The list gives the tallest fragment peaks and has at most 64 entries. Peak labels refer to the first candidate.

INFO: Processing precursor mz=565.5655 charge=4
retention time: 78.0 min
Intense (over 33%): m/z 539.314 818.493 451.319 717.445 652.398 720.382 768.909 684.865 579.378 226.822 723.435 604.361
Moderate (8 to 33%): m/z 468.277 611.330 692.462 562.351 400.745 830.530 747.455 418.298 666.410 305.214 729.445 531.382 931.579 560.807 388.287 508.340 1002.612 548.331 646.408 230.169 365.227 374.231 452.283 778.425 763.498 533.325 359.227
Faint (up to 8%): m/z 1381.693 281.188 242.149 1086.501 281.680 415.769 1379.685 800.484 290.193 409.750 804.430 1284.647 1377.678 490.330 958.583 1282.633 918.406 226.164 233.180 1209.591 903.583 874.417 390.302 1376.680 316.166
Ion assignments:
226.16 y1++
305.21 whole tag
316.17 int PAF
451.32 y1
468.28 b1
539.31 b2
548.33 y2-H2O
560.81 y6++
611.33 y7++
652.40 b3
684.87 y8++
720.38 y9++
723.44 b4
768.91 y10++
778.43 y4
804.43 y11++
Leading candidate: [TMTpro]-YAIAPAFTWRPDDK[TMTpro]
Estimated confidence: secure
Modifications: a TMTpro tag on the N-terminus and a TMTpro tag on K14; Formula: C94[13C]14H161N21[15N]4O27; Calculated monoisotopic mass: 2258.2345 Da; Explained intensity: 44%; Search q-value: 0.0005; Measured neutral mass: 2258.233 Da
Another precursor seems to contribute: [TMTpro]-VEALLQATGGK[TMTpro], charge 3, m/z 565.68; its peaks: y2 508.34, b2 533.33, b3 604.36, y4 666.41, b4 717.45, b5 830.53, b6 958.58

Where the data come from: For digestion, trypsin was used. Acquisition was done on Orbitrap Fusion Lumos.